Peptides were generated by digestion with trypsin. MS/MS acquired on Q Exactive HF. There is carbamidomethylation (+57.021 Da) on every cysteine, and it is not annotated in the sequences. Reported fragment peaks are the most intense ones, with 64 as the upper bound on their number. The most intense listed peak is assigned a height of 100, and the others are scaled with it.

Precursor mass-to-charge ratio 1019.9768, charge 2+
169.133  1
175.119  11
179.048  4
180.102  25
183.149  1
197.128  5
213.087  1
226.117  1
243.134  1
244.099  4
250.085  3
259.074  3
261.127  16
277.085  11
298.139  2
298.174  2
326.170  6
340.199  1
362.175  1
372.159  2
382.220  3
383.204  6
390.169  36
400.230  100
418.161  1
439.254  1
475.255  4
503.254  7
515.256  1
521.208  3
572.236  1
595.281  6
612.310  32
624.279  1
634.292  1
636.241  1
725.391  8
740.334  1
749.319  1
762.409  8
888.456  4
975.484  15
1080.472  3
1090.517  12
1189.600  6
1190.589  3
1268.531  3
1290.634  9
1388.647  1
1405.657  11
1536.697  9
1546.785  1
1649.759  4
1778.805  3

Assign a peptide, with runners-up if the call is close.
IM(ox)ELMDTVDSYIPDPQR
Match probability: 99%

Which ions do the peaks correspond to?
175.12 y1, 197.13 b2-CH4SO, 213.09 int PD, 226.12 int PQ, 243.13 int EL, 259.07 int M(ox)E-H2O, 261.13 b2, 277.09 int M(ox)E, 326.17 b3-CH4SO, 362.18 a3, 372.16 b3-H2O, 382.22 y3-H2O, 383.20 y3-NH3, 390.17 b3, 400.23 y3, 439.25 b4-CH4SO, 475.26 a4, 503.25 b4, 515.26 y4, 521.21 int M(ox)ELM, 612.31 y5, 634.29 b5, 725.39 y6, 749.32 b6, 888.46 y7, 975.48 y8, 1090.52 y9, 1290.63 y11, 1405.66 y12, 1536.70 y13

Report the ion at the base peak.
m/z 400.230 is due to y3, that is, the last 3 residues (PQR), charge 1+.

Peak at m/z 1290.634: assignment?
Assignment for m/z 1290.634: y11, i.e. the last 11 residues (TVDSYIPDPQR), charge 1+.

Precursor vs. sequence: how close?
A theoretical m/z of 1019.9766 puts the error at +0.2 ppm.